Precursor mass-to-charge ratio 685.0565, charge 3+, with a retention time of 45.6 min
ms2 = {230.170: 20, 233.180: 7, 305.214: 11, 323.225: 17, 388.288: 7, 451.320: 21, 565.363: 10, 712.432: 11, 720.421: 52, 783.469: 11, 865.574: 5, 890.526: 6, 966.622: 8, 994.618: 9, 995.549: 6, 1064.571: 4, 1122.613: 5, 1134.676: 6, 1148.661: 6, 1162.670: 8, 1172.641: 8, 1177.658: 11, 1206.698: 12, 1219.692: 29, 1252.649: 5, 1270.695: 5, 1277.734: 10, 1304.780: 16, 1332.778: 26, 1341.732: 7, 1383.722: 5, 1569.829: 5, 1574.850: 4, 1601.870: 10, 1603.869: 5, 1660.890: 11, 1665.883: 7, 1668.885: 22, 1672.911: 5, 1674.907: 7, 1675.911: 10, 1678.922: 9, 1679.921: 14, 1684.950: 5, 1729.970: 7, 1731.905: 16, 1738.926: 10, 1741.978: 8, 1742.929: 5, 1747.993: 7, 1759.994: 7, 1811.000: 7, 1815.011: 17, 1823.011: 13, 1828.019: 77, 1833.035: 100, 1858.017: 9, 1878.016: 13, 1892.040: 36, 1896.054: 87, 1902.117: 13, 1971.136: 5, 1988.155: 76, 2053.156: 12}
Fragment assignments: {"whole tag": 305.214, "y1": 451.320, "y2": 565.363, "y3": 712.432, "y4": 783.469, "b2": 865.574, "a3": 966.622, "b3": 994.618, "y6-CH4SO": 995.549, "b5-CH4SO": 1206.698, "y8-CH4SO": 1252.649, "b5": 1270.695, "b6-CH4SO": 1277.734, "b6": 1341.732, "precursor": 2053.156}
Putative peptide: [TMTpro]-K[TMTpro]QEM[Oxidation]EAFNK[TMTpro] (confidence 90%)
PTMs: a TMTpro tag on the N-terminus, a TMTpro tag on K1, oxidation on M4 and a TMTpro tag on K9
Formula: C72[13C]21H152N16[15N]6O26S
Theoretical neutral mass: 2052.1495 Da
Precursor error: -0.9 ppm
Explained intensity: 14%
Bonds covered: 6 of 8
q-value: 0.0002
From protein: Spectrin beta chain, non-erythrocytic 2 (Sptbn2, Q9QWN8)
Protein positions: 2228-2236
Species: Rattus norvegicus
Order not shown by the fragments: K1-Q2, M4-E5

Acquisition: The sample originates from Rattus norvegicus. Conditions of this sample: material: hippocampus; time: young adult (8 weeks old at start); tmt mix: ethanol gavage and water gavage rats; fraction: 8. Enzyme: trypsin. Run on Q Exactive HF.